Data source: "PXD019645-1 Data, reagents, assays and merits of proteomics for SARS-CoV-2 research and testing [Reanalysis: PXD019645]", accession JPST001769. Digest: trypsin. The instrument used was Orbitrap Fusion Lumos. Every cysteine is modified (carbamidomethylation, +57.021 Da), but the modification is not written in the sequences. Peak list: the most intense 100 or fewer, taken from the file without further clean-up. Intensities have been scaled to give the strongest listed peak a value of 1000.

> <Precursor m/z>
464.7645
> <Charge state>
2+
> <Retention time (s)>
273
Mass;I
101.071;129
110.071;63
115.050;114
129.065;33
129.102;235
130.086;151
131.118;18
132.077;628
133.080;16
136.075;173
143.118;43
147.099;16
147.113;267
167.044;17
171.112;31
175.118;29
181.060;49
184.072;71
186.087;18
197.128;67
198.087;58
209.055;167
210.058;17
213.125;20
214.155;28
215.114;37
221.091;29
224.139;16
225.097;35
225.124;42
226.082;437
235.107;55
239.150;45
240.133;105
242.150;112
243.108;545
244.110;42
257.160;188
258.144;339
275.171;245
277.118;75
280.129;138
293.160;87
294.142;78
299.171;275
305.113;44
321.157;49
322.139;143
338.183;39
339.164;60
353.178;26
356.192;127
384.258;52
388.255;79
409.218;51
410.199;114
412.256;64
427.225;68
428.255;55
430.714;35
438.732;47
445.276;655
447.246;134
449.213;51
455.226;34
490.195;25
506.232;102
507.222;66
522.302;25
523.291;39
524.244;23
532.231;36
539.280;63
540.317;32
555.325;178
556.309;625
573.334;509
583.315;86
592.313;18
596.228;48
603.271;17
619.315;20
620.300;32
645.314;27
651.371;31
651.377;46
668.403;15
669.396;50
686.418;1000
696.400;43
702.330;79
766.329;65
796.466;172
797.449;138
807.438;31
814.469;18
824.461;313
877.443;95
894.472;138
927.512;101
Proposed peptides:
1. NQLQGLQK	0.99
Chemical formula: C39H69N13O13
Monoisotopic mass: 927.5138 Da
Intensity explained: 56%
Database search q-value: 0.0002
Measured neutral mass: 927.514 Da
Peak labels: 686.42 [y6]; 445.28 [y4]; 556.31 [y5-NH3]; 243.11 [b2]; 573.33 [y5]; 226.08 [b2-NH3]; 258.14 [y2-NH3]; 299.17 [internal LQG]; 147.11 [y1]; 275.17 [y2]; 129.10 [y1-H2O]; 257.16 [y2-H2O]; 130.09 [y1-NH3]; 797.45 [y7-NH3]; 101.07 [Q immonium]; 356.19 [b3]; 242.15 [internal QL]; 388.26 [y3]; 412.26 [internal LQGL]; 339.16 [b3-NH3]; 669.40 [y6-NH3]; 143.12 [internal GL-CO]; 244.11 [b2 isotope]; 338.18 [b3-H2O]; 215.11 [a2]; 225.10 [b2-H2O]; 171.11 [internal GL]; 214.16 [internal QL-CO]; 524.24 [b5-NH3]; 186.09 [internal QG]; 814.47 [y7]